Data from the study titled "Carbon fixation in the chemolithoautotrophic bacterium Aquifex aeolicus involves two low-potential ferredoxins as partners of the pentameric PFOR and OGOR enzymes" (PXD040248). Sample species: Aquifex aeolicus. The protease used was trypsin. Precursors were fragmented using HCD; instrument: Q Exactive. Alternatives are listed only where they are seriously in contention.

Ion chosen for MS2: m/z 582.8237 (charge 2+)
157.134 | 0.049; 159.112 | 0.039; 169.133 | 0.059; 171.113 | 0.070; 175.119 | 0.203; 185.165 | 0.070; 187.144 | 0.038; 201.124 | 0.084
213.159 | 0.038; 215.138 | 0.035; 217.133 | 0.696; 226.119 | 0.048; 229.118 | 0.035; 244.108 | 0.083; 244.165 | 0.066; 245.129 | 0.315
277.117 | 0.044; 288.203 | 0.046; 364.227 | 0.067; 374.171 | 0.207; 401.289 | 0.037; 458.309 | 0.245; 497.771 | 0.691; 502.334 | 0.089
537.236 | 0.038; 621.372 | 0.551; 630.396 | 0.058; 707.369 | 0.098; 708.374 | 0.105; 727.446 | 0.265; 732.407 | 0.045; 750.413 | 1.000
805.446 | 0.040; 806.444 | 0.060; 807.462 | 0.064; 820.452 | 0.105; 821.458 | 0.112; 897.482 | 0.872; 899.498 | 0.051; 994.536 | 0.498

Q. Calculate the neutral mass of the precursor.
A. Multiplying (m/z − 1.00728) by 2 gives a neutral mass of 1163.633 Da.

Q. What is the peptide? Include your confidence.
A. {"GLPFEYGLIR": 0.99}

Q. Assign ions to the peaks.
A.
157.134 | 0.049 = unassigned; 159.112 | 0.039 = unassigned; 169.133 | 0.059 = unassigned; 171.113 | 0.070 = b(2); 175.119 | 0.203 = y(1); 185.165 | 0.070 = unassigned; 187.144 | 0.038 = unassigned; 201.124 | 0.084 = unassigned
213.159 | 0.038 = unassigned; 215.138 | 0.035 = unassigned; 217.133 | 0.696 = int PF-CO; 226.119 | 0.048 = unassigned; 229.118 | 0.035 = unassigned; 244.108 | 0.083 = unassigned; 244.165 | 0.066 = unassigned; 245.129 | 0.315 = int PF
277.117 | 0.044 = int FE; 288.203 | 0.046 = y(2); 364.227 | 0.067 = unassigned; 374.171 | 0.207 = int PFE; 401.289 | 0.037 = y(3); 458.309 | 0.245 = y(4); 497.771 | 0.691 = y(8)++; 502.334 | 0.089 = unassigned
537.236 | 0.038 = int PFEY; 621.372 | 0.551 = y(5); 630.396 | 0.058 = unassigned; 707.369 | 0.098 = unassigned; 708.374 | 0.105 = unassigned; 727.446 | 0.265 = unassigned; 732.407 | 0.045 = y(6)-H2O; 750.413 | 1.000 = y(6)
805.446 | 0.040 = unassigned; 806.444 | 0.060 = unassigned; 807.462 | 0.064 = unassigned; 820.452 | 0.105 = unassigned; 821.458 | 0.112 = unassigned; 897.482 | 0.872 = y(7); 899.498 | 0.051 = unassigned; 994.536 | 0.498 = y(8)
Apparently also in the isolation window: LVEIHDIPVPQTLLR/3 at m/z 581.68, with 213.159 b(2), 502.334 y(4), 630.396 y(5), 707.369 b(6), 727.446 y(6), 820.452 b(7)